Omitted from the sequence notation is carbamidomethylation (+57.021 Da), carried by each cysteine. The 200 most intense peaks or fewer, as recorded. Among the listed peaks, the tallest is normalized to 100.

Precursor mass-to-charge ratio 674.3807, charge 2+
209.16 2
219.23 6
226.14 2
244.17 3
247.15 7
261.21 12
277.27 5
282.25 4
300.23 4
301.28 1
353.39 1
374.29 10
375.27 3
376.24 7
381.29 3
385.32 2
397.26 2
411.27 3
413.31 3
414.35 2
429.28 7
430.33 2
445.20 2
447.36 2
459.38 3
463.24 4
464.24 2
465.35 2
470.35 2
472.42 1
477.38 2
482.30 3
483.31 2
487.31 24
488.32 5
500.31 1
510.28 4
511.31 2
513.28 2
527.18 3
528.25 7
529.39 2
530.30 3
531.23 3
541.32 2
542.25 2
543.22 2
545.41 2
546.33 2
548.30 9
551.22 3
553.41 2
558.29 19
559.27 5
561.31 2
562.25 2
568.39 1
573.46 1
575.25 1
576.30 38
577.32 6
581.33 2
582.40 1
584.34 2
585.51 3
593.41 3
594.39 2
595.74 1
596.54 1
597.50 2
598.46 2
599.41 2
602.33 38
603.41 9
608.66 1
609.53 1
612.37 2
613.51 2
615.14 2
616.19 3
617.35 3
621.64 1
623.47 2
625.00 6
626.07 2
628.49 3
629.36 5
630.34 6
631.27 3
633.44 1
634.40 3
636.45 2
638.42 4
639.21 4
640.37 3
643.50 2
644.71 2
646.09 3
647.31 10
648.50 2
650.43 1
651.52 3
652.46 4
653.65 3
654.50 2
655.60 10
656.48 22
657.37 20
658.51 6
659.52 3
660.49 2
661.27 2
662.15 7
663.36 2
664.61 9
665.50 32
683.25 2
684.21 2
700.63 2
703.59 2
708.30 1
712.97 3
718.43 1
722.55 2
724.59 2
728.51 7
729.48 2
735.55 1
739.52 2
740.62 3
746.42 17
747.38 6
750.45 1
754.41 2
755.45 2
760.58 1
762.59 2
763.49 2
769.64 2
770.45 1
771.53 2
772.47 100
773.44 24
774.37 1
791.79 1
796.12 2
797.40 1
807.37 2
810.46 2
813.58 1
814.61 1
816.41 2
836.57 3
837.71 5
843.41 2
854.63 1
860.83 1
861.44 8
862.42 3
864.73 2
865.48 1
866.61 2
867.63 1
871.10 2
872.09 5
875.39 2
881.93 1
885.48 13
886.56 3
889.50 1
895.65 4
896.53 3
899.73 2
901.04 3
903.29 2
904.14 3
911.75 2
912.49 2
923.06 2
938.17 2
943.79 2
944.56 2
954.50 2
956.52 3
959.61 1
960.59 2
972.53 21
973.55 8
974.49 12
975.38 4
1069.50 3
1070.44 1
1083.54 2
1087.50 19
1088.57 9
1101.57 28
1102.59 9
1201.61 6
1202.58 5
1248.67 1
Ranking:
1) VFESLVADLINK (prob. 98%)
Modified residues: none
Molecular formula: C62H102N14O19
Mass error: +1.7 ppm
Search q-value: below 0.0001
Order not fixed by the main ion series: V1-F2, V6-A7
Peak labels: y7 at 772.47 | b5 at 576.30 | y5 at 602.33 | precursor-H2O++ at 665.50 | y10 at 1101.57 | y4 at 487.31 | y7 13C at 773.44 | y9 at 972.53 | b5-H2O at 558.29 | b10 at 1087.50 | b7 at 746.42 | y8 at 885.48 | b9 at 974.49 | y2 at 261.21 | y3 at 374.29 | y5 13C at 603.41 | b10 13C at 1088.57 | y10 13C at 1102.59 | a5 at 548.30 | y9 13C at 973.55 | b8 at 861.44 | b2 at 247.15 | b3 at 376.24 | b5 13C at 577.32 | a2 at 219.23 | b11 at 1201.61 | b7 13C at 747.38 | y4 13C at 488.32 | b11 13C at 1202.58 | b4 at 463.24 | b9 13C at 975.38 | y8 13C at 886.56 | b9-H2O at 956.52 | b10-H2O at 1069.50 | b8 13C at 862.42 | y3 13C at 375.27 | y5-H2O at 584.34 | y7-H2O at 754.41 | b10-H2O 13C at 1070.44

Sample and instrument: The sample was obtained from Magallana gigas. Enzymatic digestion was performed using trypsin. Frag. method: CID. Low-resolution MS/MS; allow 0.5 m/z on fragment masses.